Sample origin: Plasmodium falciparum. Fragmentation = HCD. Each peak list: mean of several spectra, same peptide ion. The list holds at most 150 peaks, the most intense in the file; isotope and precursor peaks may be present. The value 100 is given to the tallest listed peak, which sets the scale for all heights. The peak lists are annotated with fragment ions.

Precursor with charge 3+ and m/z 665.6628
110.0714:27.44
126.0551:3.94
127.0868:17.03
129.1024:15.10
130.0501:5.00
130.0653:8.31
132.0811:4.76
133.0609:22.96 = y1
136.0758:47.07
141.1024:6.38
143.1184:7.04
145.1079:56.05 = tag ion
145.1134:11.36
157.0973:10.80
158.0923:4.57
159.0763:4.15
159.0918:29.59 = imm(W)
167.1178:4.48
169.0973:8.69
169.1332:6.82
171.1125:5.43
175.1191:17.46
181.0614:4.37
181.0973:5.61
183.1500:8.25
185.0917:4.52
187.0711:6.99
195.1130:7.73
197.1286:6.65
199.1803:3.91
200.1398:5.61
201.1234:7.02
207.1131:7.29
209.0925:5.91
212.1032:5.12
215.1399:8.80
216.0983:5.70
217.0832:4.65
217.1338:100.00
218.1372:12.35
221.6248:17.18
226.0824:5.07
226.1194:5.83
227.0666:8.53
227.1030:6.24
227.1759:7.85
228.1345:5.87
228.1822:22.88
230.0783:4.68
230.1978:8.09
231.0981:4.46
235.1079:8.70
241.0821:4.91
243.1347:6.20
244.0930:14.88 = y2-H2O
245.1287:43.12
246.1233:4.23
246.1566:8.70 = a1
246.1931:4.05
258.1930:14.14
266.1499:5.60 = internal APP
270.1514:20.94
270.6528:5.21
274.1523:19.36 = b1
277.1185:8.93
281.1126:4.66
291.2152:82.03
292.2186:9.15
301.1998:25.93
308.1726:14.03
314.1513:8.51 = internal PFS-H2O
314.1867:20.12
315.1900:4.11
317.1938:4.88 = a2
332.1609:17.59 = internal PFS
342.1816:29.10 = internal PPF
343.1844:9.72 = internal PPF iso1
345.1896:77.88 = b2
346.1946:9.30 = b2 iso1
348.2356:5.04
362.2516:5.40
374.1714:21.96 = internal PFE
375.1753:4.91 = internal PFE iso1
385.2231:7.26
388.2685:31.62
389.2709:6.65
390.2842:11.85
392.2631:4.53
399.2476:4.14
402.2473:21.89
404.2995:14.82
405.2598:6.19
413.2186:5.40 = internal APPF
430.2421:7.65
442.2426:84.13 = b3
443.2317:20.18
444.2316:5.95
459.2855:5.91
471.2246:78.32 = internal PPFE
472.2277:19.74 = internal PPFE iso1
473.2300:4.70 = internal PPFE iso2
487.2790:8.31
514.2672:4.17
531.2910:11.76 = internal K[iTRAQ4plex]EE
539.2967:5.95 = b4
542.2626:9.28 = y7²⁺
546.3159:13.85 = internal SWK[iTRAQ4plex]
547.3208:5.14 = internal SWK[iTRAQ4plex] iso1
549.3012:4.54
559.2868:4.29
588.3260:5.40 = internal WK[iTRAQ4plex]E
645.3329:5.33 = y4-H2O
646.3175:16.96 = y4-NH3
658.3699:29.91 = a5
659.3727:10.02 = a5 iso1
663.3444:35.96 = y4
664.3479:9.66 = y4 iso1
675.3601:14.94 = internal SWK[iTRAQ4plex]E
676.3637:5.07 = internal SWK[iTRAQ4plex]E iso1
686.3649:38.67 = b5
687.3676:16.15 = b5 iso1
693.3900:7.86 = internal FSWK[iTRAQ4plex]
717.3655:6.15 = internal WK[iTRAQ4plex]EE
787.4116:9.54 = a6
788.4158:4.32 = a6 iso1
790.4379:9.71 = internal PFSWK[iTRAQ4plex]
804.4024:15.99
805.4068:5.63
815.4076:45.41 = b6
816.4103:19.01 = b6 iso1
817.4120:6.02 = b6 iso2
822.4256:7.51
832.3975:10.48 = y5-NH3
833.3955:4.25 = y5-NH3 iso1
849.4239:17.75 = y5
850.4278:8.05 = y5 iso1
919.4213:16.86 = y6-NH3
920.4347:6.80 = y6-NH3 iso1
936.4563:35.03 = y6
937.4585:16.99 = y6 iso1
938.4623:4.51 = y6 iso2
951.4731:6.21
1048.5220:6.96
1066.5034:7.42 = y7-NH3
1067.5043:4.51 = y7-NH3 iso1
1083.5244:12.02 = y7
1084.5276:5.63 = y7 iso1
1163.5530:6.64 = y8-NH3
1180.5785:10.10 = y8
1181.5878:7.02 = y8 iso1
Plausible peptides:
- [iTRAQ4plex]-EAPPFEPFSWK[iTRAQ4plex]EEN, probability 0.99
Modifications: an iTRAQ 4-plex tag on the N-terminus and an iTRAQ 4-plex tag on K11